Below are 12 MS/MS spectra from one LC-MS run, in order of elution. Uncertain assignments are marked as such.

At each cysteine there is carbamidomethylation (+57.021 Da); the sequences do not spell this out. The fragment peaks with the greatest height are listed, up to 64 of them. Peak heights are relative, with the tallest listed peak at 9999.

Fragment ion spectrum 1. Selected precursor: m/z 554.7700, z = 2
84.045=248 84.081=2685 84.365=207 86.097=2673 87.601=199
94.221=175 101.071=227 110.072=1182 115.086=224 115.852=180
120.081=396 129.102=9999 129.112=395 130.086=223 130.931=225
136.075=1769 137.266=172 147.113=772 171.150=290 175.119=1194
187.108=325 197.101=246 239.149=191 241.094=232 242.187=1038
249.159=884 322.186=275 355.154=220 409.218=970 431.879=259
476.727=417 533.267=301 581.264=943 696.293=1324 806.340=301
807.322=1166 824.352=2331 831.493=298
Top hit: (+43.01)-LKQDGDSFR
Assignment confidence: very likely
Theoretical neutral mass: 1107.5309 Da
Protein: Cytoplasmic dynein 1 heavy chain 1 (DYNC1H1, Q14204)
What each peak is:
175.119	y1 +R
322.186	y2 +F
409.218	y3 +S
581.264	y5 +GD
696.293	y6 +D
824.352	y7 +Q
476.727	y8++ +K
806.340	y7-H2O
807.322	y7-NH3
129.102	a1
84.045	immonium Q-NH3
84.081	immonium K-NH3
86.097	immonium L/I
101.071	immonium Q
120.081	immonium F
129.112	immonium R

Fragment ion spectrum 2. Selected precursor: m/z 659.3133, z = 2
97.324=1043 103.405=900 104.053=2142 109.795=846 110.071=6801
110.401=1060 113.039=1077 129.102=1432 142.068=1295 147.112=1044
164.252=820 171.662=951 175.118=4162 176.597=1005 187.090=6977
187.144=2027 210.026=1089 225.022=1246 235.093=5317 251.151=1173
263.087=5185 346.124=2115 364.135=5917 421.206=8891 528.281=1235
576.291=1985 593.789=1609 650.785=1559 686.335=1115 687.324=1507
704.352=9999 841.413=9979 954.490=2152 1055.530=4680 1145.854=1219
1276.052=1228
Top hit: MMTLHQQCIR
Assignment confidence: near certain
Theoretical neutral mass: 1316.6152 Da
Protein: Elongin-A (ELOA, Q14241)
What each peak is:
175.118	y1 +R
576.291	y4 +QCI
704.352	y5 +Q
841.413	y6 +H
421.206	y6++
954.490	y7 +L
1055.530	y8 +T
528.281	y8++
593.789	y9++ +M
263.087	b2 +MM
364.135	b3 +T
687.324	y5-NH3
346.124	b3-H2O
235.093	a2
251.151	LH internal
104.053	immonium M
110.071	immonium H

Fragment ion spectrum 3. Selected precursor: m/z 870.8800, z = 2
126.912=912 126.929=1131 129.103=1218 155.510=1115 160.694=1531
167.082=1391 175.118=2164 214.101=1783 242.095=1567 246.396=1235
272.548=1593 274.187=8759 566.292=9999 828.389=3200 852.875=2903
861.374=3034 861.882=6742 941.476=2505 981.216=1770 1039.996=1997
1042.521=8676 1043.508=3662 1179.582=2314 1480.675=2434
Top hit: Q(+0.98)MEDGHTLFDYEVR
Assignment confidence: likely
Next best: QMEDGHTLFDYEVR picked at isotope +1 [long shot]
Deamidation and a 13C precursor both add about 1 Da.
Protein: E3 ubiquitin-protein ligase UHRF1 (UHRF1, Q96T88)
What each peak is for the leading candidate:
175.118	y1 +R
274.187	y2 +V
566.292	y4 +YE
828.389	y6 +FD
941.476	y7 +L
1042.521	y8 +T
1179.582	y9 +H
1480.675	y12 +EDG
861.882	prec-H2O++

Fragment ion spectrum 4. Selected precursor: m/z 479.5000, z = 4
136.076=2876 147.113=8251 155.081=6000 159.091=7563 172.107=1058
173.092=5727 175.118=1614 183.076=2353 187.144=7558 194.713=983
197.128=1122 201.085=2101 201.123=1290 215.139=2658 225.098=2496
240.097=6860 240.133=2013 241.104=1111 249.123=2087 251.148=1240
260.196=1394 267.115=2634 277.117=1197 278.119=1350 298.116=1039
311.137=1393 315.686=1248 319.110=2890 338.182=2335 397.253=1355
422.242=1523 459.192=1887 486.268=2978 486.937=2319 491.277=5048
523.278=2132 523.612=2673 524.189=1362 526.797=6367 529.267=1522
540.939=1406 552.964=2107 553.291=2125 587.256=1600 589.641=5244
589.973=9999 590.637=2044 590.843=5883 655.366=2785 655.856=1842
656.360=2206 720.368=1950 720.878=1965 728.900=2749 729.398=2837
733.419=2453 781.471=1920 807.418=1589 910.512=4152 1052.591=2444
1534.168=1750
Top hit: (+43.01)-SQAEFEKAAEEVRHLK
Assignment confidence: near certain
Theoretical neutral mass: 1913.9595 Da
Protein: Acyl-CoA-binding protein (DBI, P07108)
What each peak is:
147.113	y1 +K
260.196	y2 +L
397.253	y3 +H
781.471	y6 +EVR
910.512	y7 +E
491.277	y8++ +A
1052.591	y9 +A
526.797	y9++
590.843	y10++ +K
655.366	y11++ +E
728.900	y12++ +F
486.268	y12+++
552.964	y14+++ +AE
729.398	y12++ M+1

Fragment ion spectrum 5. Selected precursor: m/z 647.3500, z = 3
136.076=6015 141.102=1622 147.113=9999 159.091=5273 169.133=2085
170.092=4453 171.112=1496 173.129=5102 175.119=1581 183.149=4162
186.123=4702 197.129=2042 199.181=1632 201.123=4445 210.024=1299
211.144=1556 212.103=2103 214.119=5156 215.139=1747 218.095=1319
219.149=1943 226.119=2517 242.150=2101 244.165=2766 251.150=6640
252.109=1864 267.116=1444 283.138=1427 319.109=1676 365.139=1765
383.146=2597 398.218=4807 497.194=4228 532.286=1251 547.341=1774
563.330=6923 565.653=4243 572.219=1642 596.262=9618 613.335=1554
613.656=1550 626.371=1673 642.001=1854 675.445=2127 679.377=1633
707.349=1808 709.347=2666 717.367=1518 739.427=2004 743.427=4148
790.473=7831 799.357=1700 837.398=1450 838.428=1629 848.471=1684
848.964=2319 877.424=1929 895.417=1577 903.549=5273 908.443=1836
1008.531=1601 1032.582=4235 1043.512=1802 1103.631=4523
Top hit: NMHNVLQAELDKLTSVK
Assignment confidence: near certain
Theoretical neutral mass: 1939.0197 Da
Protein: Centromere protein F (CENPF, P49454)
What each peak is:
147.113	y1 +K
547.341	y5
675.445	y6 +K
790.473	y7 +D
903.549	y8 +L
1032.582	y9 +E
1103.631	y10 +A
565.653	y15+++
383.146	b3 +NMH
497.194	b4 +N
596.262	b5 +V
709.347	b6 +L
837.398	b7 +Q
908.443	b8 +A
365.139	b3-H2O
218.095	a2

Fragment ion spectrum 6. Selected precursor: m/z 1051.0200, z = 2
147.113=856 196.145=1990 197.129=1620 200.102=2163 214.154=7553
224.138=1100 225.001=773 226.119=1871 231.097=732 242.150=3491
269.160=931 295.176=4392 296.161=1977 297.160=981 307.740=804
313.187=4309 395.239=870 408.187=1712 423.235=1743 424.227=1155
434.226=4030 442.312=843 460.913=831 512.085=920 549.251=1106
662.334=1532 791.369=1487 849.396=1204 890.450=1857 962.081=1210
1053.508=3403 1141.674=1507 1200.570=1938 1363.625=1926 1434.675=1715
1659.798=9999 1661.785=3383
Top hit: QIAQPGAAYFYVELDTGEK picked at isotope +1
Assignment confidence: very likely
Theoretical neutral mass: 2099.0211 Da
Protein: CWF19-like protein 1 (CWF19L1, Q69YN2)
What each peak is:
147.113	y1 +K
434.226	y4 +TGE
549.251	y5 +D
662.334	y6 +L
791.369	y7 +E
890.450	y8 +V
1053.508	y9 +Y
1200.570	y10 +F
1363.625	y11 +Y
1434.675	y12 +A
1659.798	y15 +PGA
242.150	b2 +QI
313.187	b3 +A
224.138	b2-H2O
295.176	b3-H2O
296.161	b3-NH3
423.235	b4-H2O
214.154	a2
200.102	AQ internal
226.119	QP internal

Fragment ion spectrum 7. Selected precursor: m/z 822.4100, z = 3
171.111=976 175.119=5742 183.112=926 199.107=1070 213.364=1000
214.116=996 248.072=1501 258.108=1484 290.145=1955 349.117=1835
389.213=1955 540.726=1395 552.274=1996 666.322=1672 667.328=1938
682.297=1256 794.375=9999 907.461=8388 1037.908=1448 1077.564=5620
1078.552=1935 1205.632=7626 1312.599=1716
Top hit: SCTVLNVEGDALGAGLLQNYVDR picked at isotope +1
Assignment confidence: very likely
Theoretical neutral mass: 2463.2064 Da
Protein: Neutral amino acid transporter B(0) (SLC1A5, Q15758)
What each peak is:
175.119	y1 +R
290.145	y2 +D
389.213	y3 +V
552.274	y4 +Y
666.322	y5 +N
794.375	y6 +Q
907.461	y7 +L
1077.564	y9 +GL
1205.632	y11 +GA
248.072	b2 +SC
349.117	b3 +T
171.111	LG internal
667.328	y5 M+1

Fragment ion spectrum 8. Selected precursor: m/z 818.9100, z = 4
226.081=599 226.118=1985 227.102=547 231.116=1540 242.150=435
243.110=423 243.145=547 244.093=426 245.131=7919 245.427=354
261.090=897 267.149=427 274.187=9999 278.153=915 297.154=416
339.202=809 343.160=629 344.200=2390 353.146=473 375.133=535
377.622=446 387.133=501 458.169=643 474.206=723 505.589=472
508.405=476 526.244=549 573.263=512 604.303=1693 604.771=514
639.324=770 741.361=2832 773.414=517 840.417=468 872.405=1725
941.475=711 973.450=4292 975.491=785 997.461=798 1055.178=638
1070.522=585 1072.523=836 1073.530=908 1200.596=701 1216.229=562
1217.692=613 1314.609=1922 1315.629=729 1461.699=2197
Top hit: IMVMENVNKPQLWNIFNQVTMHSQDVR picked at isotope +1
Assignment confidence: likely
Next best: IMVMENVN(+0.98)KPQLWNIFNQVTMHSQDVR [long shot]; IMVMEN(+0.98)VNKPQLWNIFNQVTMHSQDVR [long shot]
What each peak is for the leading candidate:
274.187	y2 +VR
604.303	y5 +SQD
741.361	y6 +H
872.405	y7 +M
973.450	y8 +T
1072.523	y9 +V
1314.609	y11 +NQ
1461.699	y12 +F
245.131	b2 +IM
344.200	b3 +V
840.417	b14-H2O++
226.081	EN-H2O internal
226.118	PQ internal
231.116	MV internal
242.150	QL internal
243.110	NQ internal
243.145	NK internal
244.093	EN internal
261.090	ME internal
339.202	PQL internal
343.160	ENV internal
375.133	MEN internal
639.324	PQLWN internal
1073.530	y9 M+1

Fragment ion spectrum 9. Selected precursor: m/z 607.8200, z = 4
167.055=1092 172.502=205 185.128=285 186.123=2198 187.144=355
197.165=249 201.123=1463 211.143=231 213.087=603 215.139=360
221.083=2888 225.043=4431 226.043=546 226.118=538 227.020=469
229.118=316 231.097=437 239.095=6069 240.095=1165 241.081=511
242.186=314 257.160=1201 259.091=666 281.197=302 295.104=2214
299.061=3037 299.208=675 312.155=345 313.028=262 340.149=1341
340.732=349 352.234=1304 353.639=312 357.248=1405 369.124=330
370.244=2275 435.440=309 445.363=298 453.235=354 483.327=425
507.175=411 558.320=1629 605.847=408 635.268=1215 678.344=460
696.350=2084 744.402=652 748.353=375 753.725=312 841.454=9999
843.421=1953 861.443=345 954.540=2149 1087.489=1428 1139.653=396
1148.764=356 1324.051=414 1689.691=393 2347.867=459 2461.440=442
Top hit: EEVLKDFEDLAGKLPWSNPLK
Assignment confidence: very likely
Theoretical neutral mass: 2427.2686 Da
Protein: tRNA (guanine(6)-N(2))-methyltransferase THUMP3 (THUMPD3, Q9BV44)
What each peak is:
357.248	y3 +PLK
558.320	y5 +SN
744.402	y6 +W
841.454	y7 +P
954.540	y8 +L
1139.653	y10 +GK
605.847	y11++ +A
259.091	b2 +EE
242.186	y2-H2O
241.081	b2-H2O
340.149	b3-H2O
453.235	b4-H2O
696.350	b6-H2O
843.421	b7-H2O
1087.489	b9-H2O
231.097	a2
257.160	AGK internal
299.208	GKL internal
370.244	LAGK internal

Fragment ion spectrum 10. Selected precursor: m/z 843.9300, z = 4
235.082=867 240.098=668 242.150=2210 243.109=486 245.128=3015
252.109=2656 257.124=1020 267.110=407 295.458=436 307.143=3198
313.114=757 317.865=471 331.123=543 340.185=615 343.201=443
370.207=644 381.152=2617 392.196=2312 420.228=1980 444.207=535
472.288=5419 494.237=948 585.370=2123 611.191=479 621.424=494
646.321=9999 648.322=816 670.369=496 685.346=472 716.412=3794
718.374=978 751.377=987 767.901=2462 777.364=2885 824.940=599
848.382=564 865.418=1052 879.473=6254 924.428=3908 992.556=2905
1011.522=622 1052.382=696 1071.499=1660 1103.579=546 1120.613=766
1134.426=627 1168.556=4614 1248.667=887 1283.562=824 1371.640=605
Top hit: NHELSGLNKEELAVLLLQSDPFFMPEICK picked at isotope +1
Assignment confidence: likely
Next best: NHELSGLNKEELAVLLLQ(+0.98)SDPFFMPEICK [long shot]
Deamidation and a 13C precursor both add about 1 Da.
Protein: Zinc finger CCCH-type antiviral protein 1 (ZC3HAV1, Q7Z2W4)
What each peak is for the leading candidate:
307.143	y2 +CK
420.228	y3 +I
646.321	y5 +PE
777.364	y6 +M
924.428	y7 +F
1071.499	y8 +F
1168.556	y9 +P
252.109	b2 +NH
381.152	b3 +E
494.237	b4 +L
751.377	b7 +SGL
865.418	b8 +N
767.901	b14++
235.082	b2-NH3
848.382	b8-NH3
992.556	b18-H2O++
242.150	LQ internal
245.128	PF internal
267.110	HE internal
313.114	QSD-H2O internal
331.123	QSD internal
340.185	PEI internal
392.196	PFF internal
444.207	LQSD internal

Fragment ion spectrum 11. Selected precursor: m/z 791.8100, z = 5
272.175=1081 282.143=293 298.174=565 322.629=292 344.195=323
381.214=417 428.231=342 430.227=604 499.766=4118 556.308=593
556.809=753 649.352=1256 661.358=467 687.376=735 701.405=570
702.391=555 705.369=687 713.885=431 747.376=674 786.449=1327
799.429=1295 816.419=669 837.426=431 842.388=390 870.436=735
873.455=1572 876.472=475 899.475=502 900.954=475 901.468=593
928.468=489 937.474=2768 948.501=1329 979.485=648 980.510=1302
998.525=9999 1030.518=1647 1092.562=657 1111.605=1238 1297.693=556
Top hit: KNTPFLYDLVMTHALEWPSLTAQWLPDVTRPEGK picked at isotope +1
Assignment confidence: toss-up
Next best: KNTPFLYDLVMTHALEWPSLTAQ(+0.98)WLPDVTRPEGK [toss-up]
Deamidation and a 13C precursor both add about 1 Da.
Protein: Histone-binding protein RBBP4 (RBBP4, Q09028)
What each peak is for the leading candidate:
430.227	y4
687.376	y6 +TR
786.449	y7 +V
901.468	y8 +D
998.525	y9 +P
499.766	y9++
1111.605	y10 +L
556.308	y10++
1297.693	y11 +W
649.352	y11++
799.429	y14++ +TAQ
899.475	y16++ +SL
344.195	b3 +KNT
701.405	b6 +PFL
979.485	b8 +YD
1092.562	b9 +L
816.419	b14++
937.474	b16++ +LE
1030.518	b17++ +W
980.510	y9-H2O
928.468	b16-H2O++
298.174	PSL internal
428.231	QWL internal
556.809	y10++ M+1

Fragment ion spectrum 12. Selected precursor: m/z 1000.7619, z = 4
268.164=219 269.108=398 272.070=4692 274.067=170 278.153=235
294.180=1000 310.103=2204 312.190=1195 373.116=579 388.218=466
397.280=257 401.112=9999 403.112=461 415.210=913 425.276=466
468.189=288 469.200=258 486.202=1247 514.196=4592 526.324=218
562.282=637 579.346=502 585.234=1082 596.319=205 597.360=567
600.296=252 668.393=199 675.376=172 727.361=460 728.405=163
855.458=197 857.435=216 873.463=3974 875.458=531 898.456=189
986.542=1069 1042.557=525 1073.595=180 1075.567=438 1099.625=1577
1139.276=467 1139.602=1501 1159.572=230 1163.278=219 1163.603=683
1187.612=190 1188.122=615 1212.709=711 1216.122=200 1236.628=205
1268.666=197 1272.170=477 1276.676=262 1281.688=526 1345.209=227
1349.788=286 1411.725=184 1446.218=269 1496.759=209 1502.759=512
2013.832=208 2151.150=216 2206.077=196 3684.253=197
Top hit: (-17.03)-QCELAPTLLTAMEGKPQPQQDSLMHLLIPTLFHMK
Assignment confidence: very likely
Theoretical neutral mass: 3999.0130 Da
Protein: Proteasome adapter and scaffold protein ECM29 (ECPAS, Q5VYK3)
What each peak is:
278.153	y2 +MK
415.210	y3 +H
562.282	y4 +F
675.376	y5 +L
873.463	y7 +PT
986.542	y8 +I
1099.625	y9 +L
1212.709	y10 +L
1349.788	y11 +H
1187.612	y20++
1139.276	y30+++
272.070	b2 +(-17.03)-QC
401.112	b3 +E
514.196	b4 +L
585.234	b5 +A
855.458	y7-H2O
373.116	a3
486.202	a4
269.108	MH internal
294.180	PTL-H2O internal
312.190	PTL internal
425.276	PTLL internal
469.200	PQQD internal
526.324	PTLLT internal
596.319	PTLFH internal
597.360	PTLLTA internal
727.361	PTLFHM internal
1139.602	y30+++ M+1

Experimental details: Sample organism: Homo sapiens. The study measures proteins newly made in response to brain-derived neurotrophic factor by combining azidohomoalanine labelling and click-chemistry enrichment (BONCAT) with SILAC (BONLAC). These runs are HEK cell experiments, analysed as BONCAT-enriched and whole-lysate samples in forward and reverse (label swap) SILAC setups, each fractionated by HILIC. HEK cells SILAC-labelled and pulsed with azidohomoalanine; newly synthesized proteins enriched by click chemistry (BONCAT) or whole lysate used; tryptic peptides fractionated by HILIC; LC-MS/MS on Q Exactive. Sample conditions: material: cultured cells; fraction: HILIC fraction 13. Digested with trypsin. Fragmentation used: HCD.